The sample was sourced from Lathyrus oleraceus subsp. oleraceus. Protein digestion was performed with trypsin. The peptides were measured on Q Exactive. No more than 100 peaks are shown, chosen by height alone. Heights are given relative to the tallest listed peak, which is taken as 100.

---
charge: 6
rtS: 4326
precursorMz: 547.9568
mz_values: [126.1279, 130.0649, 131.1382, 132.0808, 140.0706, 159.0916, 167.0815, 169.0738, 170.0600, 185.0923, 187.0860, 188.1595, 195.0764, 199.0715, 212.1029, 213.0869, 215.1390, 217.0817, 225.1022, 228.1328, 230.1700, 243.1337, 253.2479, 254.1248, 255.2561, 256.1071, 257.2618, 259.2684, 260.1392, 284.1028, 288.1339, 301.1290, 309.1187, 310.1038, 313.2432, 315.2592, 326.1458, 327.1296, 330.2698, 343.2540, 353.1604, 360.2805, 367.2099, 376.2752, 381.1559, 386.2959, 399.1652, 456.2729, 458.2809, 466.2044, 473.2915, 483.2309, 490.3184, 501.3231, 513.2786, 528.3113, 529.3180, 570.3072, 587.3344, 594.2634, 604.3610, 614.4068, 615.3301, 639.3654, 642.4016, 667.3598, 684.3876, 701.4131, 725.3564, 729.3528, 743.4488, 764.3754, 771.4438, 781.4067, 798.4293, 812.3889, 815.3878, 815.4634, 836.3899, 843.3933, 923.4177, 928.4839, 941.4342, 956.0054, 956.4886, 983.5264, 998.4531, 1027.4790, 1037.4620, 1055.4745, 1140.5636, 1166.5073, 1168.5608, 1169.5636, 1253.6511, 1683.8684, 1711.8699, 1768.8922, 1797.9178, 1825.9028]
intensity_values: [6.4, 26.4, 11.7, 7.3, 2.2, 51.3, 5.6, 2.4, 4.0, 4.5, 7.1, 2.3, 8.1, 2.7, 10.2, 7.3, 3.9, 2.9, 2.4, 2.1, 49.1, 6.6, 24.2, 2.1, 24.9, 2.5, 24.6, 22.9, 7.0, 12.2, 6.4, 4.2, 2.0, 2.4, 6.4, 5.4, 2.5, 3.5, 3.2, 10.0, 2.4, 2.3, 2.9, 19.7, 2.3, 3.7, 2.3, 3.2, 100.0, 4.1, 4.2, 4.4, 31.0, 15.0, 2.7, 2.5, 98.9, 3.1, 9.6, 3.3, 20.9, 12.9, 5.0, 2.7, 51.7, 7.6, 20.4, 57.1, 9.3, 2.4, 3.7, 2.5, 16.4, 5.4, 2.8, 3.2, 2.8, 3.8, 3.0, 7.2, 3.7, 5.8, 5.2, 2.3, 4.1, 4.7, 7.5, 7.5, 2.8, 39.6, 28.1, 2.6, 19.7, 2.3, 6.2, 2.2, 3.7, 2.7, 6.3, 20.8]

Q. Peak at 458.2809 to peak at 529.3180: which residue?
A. The step is 71.0371; alanine (A) has residue mass 71.0371 and matches it.

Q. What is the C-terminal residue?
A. K = lysine.

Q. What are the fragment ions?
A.
ion	m/z
y1 +K[+229.1629]	376.2752
y2 +N	490.3184
y3 +N	604.3610
y4 +P	701.4131
y5 +N	815.4634
b1 +[+229.1629]-L	343.2540
b2 +D	458.2809
b3 +A	529.3180
b4 +L	642.4016
b5 +E	771.4438
b7 +PD	983.5264
b13	1711.8699
b14 +G	1768.8922
b15 +G	1825.9028
y2-NH3	473.2915
y3-NH3	587.3344
y4-NH3	684.3876
y5-NH3	798.4293
a1	315.2592
a3	501.3231
a4	614.4068
a5	743.4488
a13	1683.8684
a15	1797.9178
internal PD-CO	185.0923
internal ES-H2O	199.0715
internal NP	212.1029
internal PD	213.0869
internal LE-CO	215.1390
internal ES	217.0817
internal GGL	228.1328
internal LE	243.1337
internal TW-CO	260.1392
internal TW	288.1339
internal WN	301.1290
internal NPN	326.1458
internal PDN	327.1296
internal PDNR	483.2309
internal NRIE	513.2786
internal PDNRIE	725.3564
imm. W	159.0916
whole tag	230.1700
reporter ion	126.1279
reporter ion	131.1382

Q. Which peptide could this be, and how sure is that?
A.
1. [+229.1629]-LDALEPDNRIESEGGLIETWNPNNK[+229.1629], almost certain

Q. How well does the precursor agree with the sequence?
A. The calculated m/z comes out at 547.9562, for an error of +1.1 ppm.

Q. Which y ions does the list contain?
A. y1, y2, y3, y4 and y5.

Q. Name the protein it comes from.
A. Legumin A (LEGA, P02857, Pisum sativum), residues 36 to 60; it is shared, with other genes numbering 3.

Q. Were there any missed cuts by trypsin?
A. Yes: after R9 (1 in all).